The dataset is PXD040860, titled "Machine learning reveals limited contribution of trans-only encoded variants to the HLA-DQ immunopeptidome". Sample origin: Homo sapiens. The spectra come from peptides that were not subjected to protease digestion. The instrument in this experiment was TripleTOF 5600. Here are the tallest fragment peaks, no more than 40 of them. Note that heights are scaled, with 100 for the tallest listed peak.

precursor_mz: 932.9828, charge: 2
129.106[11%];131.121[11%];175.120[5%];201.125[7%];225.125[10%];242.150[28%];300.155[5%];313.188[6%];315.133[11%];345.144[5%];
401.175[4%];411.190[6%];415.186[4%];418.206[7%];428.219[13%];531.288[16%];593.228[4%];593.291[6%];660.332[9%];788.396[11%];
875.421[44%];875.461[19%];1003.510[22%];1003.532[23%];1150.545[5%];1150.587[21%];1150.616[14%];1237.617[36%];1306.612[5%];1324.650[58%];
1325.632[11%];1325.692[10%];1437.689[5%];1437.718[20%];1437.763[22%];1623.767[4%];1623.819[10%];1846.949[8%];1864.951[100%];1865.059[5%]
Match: LQADLSSFKSQELNER (confidence 99%)
PTMs: none | Chemical formula: C79H129N23O29 | Theoretical neutral mass: 1863.9327 Da | Error: +9.9 ppm | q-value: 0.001 | Precursor neutral mass: 1863.951 Da
Explained peaks: 175.120 -> y1, 201.125 -> LS internal, 225.125 -> b2-NH3, 242.150 -> b2, 300.155 -> ADL internal, 313.188 -> b3, 315.133 -> QAD internal, 345.144 -> SQE internal, 401.175 -> y3-NH3, 411.190 -> b4-NH3, 418.206 -> y3, 428.219 -> b4, 531.288 -> y4, 660.332 -> y5, 788.396 -> y6, 875.421 -> y7, 1003.510 -> y8, 1150.587 -> y9, 1237.617 -> y10, 1324.650 -> y11, 1325.632 -> y11 isotope, 1437.718 -> y12, 1623.819 -> y14, 1864.951 -> precursor